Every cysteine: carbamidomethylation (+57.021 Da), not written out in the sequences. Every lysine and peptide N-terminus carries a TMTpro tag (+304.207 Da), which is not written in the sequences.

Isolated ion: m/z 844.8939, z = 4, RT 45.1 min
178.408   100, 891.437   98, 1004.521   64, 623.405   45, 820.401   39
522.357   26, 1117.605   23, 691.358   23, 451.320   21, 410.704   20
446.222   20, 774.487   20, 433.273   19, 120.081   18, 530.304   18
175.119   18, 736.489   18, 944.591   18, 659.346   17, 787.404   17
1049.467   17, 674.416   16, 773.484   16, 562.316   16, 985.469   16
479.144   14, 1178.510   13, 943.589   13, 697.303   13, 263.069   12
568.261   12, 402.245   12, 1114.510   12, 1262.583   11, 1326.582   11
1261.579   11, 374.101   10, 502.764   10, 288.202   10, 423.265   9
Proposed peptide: QEEEALLSEM(ox)DVTGQAFEDM(ox)QEQNIR
Estimated confidence: 0.99
Next best: -
PTMs: oxidation on M10 and oxidation on M20; Formula: C133[13C]7H223N35[15N]2O55S2; Theoretical neutral mass: 3375.5407 Da; Mass error: +1.7 ppm; Bond coverage: 15 of 25; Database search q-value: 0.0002; Protein: E3 ubiquitin-protein ligase BRE1A (RNF20, Q5VTR2); Location: 723-748; Organism: Homo sapiens; Observed mass: 3375.546 Da; Order not fixed by the main ion series: S8-F17, D19-M20
Assignments: 175.119 is y1 +R, 288.202 is y2 +I, 402.245 is y3 +N, 530.304 is y4 +Q, 659.346 is y5 +E, 787.404 is y6 +Q, 1049.467 is y8 +DM(ox), 1178.510 is y9 +E, 433.273 is b1 +Q, 562.316 is b2 +E, 691.358 is b3 +E, 820.401 is b4 +E, 891.437 is b5 +A, 1004.521 is b6 +L, 1117.605 is b7 +L, 985.469 is y8-CH4SO, 1114.510 is y9-CH4SO, 1261.579 is y10-CH4SO, 263.069 is internal M(ox)D, 479.144 is internal SEM(ox)D, 120.081 is imm F, 1262.583 is y10-CH4SO M+1

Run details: The sample originates from Homo sapiens. Digestion: trypsin. Peptides were fragmented with HCD and the spectra were recorded on Orbitrap Fusion Lumos.